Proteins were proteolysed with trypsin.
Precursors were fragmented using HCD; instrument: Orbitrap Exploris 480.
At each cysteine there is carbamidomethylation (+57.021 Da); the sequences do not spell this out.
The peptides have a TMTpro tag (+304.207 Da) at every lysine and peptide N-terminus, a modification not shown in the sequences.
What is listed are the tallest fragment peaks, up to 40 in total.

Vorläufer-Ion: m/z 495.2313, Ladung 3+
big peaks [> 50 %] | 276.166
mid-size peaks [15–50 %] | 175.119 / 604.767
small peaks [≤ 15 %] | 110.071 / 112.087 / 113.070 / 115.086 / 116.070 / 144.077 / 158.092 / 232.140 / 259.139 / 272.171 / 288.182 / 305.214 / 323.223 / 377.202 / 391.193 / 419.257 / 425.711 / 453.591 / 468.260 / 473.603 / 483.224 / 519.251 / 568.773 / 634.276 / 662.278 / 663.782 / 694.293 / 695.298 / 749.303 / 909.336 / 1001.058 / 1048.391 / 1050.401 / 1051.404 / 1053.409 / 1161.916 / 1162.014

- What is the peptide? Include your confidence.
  {"NRCN[Deamidated]DQDTR": 0.99}

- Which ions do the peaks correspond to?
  {"112.087": "imm(R-NH3)", "158.092": "y(1)-NH3", "175.119": "y(1)", "259.139": "y(2)-NH3", "276.166": "y(2)", "288.182": "b(2)++", "305.214": "cleaved tag", "391.193": "y(3)", "419.257": "b(1)", "425.711": "b(4)++", "483.224": "b(5)++", "519.251": "y(4)", "604.767": "b(7)++", "634.276": "y(5)", "749.303": "y(6)", "909.336": "y(7)"}

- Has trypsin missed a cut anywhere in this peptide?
  Missed after R2; count 1.